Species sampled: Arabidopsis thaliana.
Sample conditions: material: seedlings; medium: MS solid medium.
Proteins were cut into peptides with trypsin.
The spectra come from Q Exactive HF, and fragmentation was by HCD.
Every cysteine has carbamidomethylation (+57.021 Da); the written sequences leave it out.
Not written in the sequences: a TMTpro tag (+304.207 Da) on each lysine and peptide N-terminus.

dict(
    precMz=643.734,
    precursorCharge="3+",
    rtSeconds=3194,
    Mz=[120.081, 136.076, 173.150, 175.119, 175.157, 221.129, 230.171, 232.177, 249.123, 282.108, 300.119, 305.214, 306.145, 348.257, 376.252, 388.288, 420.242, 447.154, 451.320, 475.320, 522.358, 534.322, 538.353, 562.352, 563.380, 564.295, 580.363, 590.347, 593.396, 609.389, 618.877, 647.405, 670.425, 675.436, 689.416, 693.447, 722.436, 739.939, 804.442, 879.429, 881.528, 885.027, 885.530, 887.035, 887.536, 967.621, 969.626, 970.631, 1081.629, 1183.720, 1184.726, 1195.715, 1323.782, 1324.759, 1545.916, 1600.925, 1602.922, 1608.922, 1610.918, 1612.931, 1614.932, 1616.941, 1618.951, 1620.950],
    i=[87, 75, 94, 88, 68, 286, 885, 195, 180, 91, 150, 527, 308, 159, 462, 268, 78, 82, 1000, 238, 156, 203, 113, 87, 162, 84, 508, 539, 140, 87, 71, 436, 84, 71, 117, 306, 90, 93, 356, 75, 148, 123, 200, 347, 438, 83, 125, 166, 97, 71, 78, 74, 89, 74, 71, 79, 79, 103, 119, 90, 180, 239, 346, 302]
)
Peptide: AVDVDKLEK
Estimated confidence: 99%
PTMs: only the fixed ones
Molecular formula: C68[13C]21H152N14[15N]6O25
Monoisotopic mass: 1928.1764 Da
Bonds covered: 8 of 8
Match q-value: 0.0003
Neutral mass: 1928.180 Da
Order not shown by the fragments: none
Marked peaks: {"305.214": "whole tag", "348.257": "a1+", "376.252": "b1+", "451.320": "y1+", "475.320": "b2+", "562.352": "a3+", "563.380": "y4++", "580.363": "y2+", "590.347": "b3+", "618.877": "b6++", "647.405": "internal VDK", "670.425": "y6++", "675.436": "y3-H2O+", "689.416": "b4+", "693.447": "y3+", "739.939": "b8++", "804.442": "b5+"}